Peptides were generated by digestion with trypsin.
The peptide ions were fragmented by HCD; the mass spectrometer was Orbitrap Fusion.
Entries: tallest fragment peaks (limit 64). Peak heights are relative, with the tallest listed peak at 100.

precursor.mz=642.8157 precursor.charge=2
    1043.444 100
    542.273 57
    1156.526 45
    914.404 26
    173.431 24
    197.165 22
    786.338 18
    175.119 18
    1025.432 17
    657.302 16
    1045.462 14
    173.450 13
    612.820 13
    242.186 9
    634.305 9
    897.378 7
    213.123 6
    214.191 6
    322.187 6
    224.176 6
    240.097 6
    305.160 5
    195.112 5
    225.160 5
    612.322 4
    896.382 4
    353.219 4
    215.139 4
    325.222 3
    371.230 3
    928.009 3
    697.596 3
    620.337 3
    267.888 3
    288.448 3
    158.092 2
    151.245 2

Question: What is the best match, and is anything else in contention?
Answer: KIEQEDGYFR
Probability: 99%

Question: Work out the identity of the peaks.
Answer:
y(1): 175.12
y(2): 322.19
y(4): 542.27
y(5): 657.30
y(6): 786.34
y(7): 914.40
y(8): 1043.44
y(9): 1156.53
b(2): 242.19
b(3): 371.23
y(1)-17: 158.09
y(2)-17: 305.16
y(7)-18: 896.38
y(7)-17: 897.38
y(8)-18: 1025.43
b(2)-18: 224.18
b(2)-17: 225.16
b(3)-18: 353.22
a(2): 214.19
parent-17^2: 634.31